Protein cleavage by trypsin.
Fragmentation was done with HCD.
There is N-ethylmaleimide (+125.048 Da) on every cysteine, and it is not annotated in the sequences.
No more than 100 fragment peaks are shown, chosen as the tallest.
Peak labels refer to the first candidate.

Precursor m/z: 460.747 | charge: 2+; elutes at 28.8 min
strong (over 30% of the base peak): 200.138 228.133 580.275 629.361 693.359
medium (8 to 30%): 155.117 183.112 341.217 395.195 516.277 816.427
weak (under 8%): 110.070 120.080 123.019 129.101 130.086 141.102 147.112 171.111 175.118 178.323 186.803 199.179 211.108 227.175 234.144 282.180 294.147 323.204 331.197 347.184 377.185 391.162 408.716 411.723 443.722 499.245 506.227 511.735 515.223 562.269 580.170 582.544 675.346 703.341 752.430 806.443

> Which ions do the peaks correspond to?
- 147.112: y1
- 294.147: y2
- 395.195: y3
- 580.275: y5
- 693.359: y6
- 347.184: y6(2+)
- 806.443: y7
- 228.133: b2
- 341.217: b3
- 129.101: y1-H2O
- 130.086: y1-NH3
- 331.197: y3-CH4SO
- 377.185: y3-H2O
- 506.227: y4-NH3
- 516.277: y5-CH4SO
- 562.269: y5-H2O
- 629.361: y6-CH4SO
- 675.346: y6-H2O
- 211.108: b2-NH3
- 323.204: b3-H2O
- 200.138: a2
- 171.111: internal-LG
- 199.179: internal-LL-CO
- 227.175: internal-LL

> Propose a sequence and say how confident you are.
NLLGQTM[Oxidation]K
Match confidence: high

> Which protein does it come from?
RHTO0S01e12134g1_1 (RHTO0S_01e12134g, A0A061AES2, Rhodotorula toruloides), residues 242 to 249 (not unique: other genes encoding it, 2).

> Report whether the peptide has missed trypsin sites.
Zero.

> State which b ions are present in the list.
b2 and b3.